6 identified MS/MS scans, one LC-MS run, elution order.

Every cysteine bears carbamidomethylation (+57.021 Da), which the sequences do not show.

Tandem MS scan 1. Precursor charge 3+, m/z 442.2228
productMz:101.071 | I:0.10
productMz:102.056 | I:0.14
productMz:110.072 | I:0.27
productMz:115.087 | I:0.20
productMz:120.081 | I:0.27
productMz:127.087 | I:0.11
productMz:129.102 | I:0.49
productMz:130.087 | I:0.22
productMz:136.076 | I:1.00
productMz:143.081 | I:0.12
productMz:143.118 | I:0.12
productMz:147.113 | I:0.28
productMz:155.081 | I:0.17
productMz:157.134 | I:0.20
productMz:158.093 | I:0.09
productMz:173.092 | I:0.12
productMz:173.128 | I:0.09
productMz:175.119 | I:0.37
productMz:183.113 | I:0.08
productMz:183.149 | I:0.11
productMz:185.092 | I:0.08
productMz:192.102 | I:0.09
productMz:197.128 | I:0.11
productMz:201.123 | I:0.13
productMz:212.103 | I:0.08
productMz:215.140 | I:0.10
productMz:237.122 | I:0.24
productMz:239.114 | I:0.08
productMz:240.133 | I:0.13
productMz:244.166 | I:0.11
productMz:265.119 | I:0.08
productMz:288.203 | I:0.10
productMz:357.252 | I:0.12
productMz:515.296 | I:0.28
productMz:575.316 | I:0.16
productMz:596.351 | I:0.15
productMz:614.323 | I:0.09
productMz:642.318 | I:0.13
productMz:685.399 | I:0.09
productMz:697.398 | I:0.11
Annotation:
m/z 147.113: y1 +K
m/z 596.351: y6
m/z 697.398: y7 +T
m/z 129.102: y1-H2O
m/z 130.087: y1-NH3
m/z 102.056: a1
m/z 173.092: a2
m/z 110.072: imm(H)
m/z 136.076: imm(Y)
Rank 1: EATYYTGGVHVK
Probability: 90%
Other candidates: -
Calculated mass: 1323.6459 Da
Mass error: +0.5 ppm
Observed mass: 1323.647 Da
Residues whose order the peaks leave open: E1-Y5, G7-V11

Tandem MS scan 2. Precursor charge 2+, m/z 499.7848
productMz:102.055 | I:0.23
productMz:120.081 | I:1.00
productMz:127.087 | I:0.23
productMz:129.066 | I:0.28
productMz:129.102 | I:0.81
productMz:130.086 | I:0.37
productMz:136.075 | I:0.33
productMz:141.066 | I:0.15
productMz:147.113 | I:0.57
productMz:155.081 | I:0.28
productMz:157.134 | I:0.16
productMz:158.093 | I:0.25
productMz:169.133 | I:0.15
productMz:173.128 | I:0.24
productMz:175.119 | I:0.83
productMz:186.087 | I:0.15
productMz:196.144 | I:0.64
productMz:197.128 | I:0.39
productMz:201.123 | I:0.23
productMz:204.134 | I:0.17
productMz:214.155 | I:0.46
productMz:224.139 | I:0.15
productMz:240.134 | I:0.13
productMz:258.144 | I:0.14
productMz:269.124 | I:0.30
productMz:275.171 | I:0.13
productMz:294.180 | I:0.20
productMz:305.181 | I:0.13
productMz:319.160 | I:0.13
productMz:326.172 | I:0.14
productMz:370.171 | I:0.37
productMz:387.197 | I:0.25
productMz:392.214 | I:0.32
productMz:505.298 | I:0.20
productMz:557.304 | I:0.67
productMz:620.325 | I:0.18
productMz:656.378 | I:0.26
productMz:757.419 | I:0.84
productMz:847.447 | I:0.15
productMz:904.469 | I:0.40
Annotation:
m/z 175.119: y1 +R
m/z 387.197: y3 +PD
m/z 557.304: y5 +GL
m/z 656.378: y6 +V
m/z 757.419: y7 +T
m/z 158.093: y1-NH3
m/z 370.171: y3-NH3
m/z 224.139: b2-H2O
m/z 326.172: b3-NH3
m/z 214.155: a2
m/z 240.134: internal TVG-H2O
m/z 258.144: internal TVG
Rank 1: QITVGLPDR
Probability: 99%
Other candidates: -
Calculated mass: 997.5556 Da
Mass error: -0.6 ppm
Observed mass: 997.555 Da
Residues whose order the peaks leave open: Q1-I2, G5-L6, P7-D8

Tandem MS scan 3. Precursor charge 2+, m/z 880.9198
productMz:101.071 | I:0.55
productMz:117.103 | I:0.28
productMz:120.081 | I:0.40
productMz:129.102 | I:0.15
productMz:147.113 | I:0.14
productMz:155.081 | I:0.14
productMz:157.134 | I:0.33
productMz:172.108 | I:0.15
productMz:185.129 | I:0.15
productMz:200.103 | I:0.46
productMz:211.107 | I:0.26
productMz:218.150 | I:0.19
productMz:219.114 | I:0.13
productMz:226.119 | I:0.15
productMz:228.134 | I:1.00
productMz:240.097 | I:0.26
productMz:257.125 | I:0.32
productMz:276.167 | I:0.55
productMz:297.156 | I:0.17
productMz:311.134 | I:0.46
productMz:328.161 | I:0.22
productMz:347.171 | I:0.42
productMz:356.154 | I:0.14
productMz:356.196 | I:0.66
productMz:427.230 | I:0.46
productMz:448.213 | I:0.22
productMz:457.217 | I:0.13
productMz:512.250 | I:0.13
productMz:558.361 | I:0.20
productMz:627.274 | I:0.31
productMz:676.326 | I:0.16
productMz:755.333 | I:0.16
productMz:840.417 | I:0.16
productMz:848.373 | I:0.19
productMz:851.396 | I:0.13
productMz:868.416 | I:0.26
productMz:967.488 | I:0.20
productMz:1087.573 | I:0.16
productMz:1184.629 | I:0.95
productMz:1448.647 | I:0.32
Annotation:
m/z 276.167: y2 +TR
m/z 448.213: y4 +GD
m/z 676.326: y6 +LD
m/z 848.373: y8 +GD
m/z 1448.647: y14
m/z 185.129: b2 +AI
m/z 157.134: a2
m/z 101.071: imm(Q)
Rank 1: AIQPESSSLGDLDGDTR
Probability: 90%
Other candidates: -
Calculated mass: 1759.8224 Da
Mass error: +1.5 ppm
Observed mass: 1759.825 Da
Residues whose order the peaks leave open: A1-I2, P4-L9, G10-D11, L12-D13, G14-D15, T16-R17
Probable second peptide in the scan: VQQAFPGAATNDQLVAK [z=2] - y1 147.113, y2 218.150, b2 228.134, b3 356.196, b4 427.230, y5 558.361, y11 1087.573, y12 1184.629

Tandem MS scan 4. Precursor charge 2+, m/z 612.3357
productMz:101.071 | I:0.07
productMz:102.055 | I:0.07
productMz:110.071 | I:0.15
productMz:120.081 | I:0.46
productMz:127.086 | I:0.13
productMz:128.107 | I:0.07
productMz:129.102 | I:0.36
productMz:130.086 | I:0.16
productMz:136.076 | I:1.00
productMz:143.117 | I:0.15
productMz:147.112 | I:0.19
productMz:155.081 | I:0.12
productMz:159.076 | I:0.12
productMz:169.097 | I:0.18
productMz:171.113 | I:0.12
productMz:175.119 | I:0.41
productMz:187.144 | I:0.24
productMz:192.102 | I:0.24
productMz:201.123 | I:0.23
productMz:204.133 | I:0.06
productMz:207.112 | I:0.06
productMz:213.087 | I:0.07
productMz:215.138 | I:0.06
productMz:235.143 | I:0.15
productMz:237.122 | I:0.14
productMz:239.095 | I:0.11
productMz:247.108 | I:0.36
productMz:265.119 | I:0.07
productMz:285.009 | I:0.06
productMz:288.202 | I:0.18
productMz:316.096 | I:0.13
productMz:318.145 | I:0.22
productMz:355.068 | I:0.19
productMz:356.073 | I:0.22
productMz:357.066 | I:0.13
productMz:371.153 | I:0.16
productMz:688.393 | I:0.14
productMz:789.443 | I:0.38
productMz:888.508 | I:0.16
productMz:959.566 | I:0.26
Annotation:
m/z 175.119: y1 +R
m/z 288.202: y2 +L
m/z 688.393: y6
m/z 789.443: y7 +T
m/z 888.508: y8 +V
m/z 959.566: y9 +A
m/z 265.119: b2 +YT
m/z 247.108: b2-H2O
m/z 318.145: b3-H2O
m/z 237.122: a2
m/z 143.117: internal AV-CO
m/z 159.076: internal TG
m/z 171.113: internal AV
m/z 187.144: internal TL-CO
m/z 201.123: internal VT
m/z 215.138: internal TL
m/z 102.055: imm(E)
m/z 136.076: imm(Y)
Rank 1: YTAVTGTLELR
Probability: 99%
Other candidates: -
Calculated mass: 1222.6558 Da
Mass error: +0.9 ppm
Observed mass: 1222.657 Da
Residues whose order the peaks leave open: Y1-T2, G6-E9

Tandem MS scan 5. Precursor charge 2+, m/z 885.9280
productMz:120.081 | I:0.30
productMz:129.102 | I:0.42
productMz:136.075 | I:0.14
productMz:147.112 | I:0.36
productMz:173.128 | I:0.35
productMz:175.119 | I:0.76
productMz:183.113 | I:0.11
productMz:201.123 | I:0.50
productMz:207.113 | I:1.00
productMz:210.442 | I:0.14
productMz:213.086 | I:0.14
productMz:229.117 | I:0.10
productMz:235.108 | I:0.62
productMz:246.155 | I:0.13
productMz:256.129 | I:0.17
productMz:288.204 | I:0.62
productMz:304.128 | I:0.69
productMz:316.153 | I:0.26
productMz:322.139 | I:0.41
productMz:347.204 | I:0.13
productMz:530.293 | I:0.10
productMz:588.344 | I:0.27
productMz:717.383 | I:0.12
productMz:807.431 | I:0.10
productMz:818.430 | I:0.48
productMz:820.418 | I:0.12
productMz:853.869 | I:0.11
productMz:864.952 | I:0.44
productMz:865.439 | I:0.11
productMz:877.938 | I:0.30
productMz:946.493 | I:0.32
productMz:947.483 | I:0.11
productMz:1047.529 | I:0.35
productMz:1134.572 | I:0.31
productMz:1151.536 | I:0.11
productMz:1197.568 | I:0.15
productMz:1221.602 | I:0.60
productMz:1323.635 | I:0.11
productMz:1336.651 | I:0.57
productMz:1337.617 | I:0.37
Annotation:
m/z 175.119: y1 +R
m/z 246.155: y2 +A
m/z 347.204: y3 +T
m/z 588.344: y5 +QL
m/z 717.383: y6 +E
m/z 818.430: y7 +T
m/z 946.493: y8 +Q
m/z 1047.529: y9 +T
m/z 1134.572: y10 +S
m/z 1221.602: y11 +S
m/z 1336.651: y12 +D
m/z 235.108: b2 +SF
m/z 322.139: b3 +S
m/z 304.128: b3-H2O
m/z 207.113: a2
m/z 173.128: internal SL-CO
m/z 183.113: internal SL-H2O
m/z 201.123: internal SL
m/z 229.117: internal LD
m/z 120.081: imm(F)
Rank 1: SFSLDSSTQTEQLTAR
Probability: 99%
Other candidates: -
Calculated mass: 1769.8432 Da
Mass error: -1.0 ppm
Observed mass: 1769.841 Da
Residues whose order the peaks leave open: S1-F2, Q12-L13

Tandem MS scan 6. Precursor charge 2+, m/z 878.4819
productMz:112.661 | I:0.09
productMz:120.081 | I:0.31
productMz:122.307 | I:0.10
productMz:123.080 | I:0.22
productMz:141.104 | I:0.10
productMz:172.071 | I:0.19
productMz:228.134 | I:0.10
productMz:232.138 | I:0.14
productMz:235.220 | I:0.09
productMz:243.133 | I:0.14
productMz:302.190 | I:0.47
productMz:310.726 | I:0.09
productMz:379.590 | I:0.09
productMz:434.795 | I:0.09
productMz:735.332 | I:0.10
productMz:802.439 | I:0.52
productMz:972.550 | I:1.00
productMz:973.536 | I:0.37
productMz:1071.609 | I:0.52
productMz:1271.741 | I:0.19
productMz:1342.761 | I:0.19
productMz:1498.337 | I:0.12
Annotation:
m/z 232.138: y2 +GR
m/z 802.439: y8
m/z 972.550: y10 +GL
m/z 1071.609: y11 +V
m/z 1271.741: y13 +SL
m/z 1342.761: y14 +A
m/z 172.071: b2 +GN
m/z 228.134: internal NL
m/z 243.133: internal LE
Rank 1: GNLEASLVGLGVSVVEGR
Probability: 90%
Other candidates: -
Calculated mass: 1754.9527 Da
Mass error: -1.9 ppm
Observed mass: 1754.949 Da
Residues whose order the peaks leave open: G1-N2, L3-E4, S6-L7, G9-L10, G11-E16, G17-R18

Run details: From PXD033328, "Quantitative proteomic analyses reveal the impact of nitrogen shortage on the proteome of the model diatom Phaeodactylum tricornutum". The sample derives from Phaeodactylum tricornutum. The study provides a reference proteome of the model diatom Phaeodactylum tricornutum under nitrogen shortage. Cells were grown for 7 days in triplicate flasks in nitrogen-rich (10N10P) or nitrate-free (00N10P) artificial seawater medium, and proteomes were compared by label-free quantitative proteomics. Sample details: strain: Pt1 CCMP2561; material: cells; time: 7 days. The digest was prepared with trypsin. Fragmentation by HCD; spectra measured on Q Exactive HF.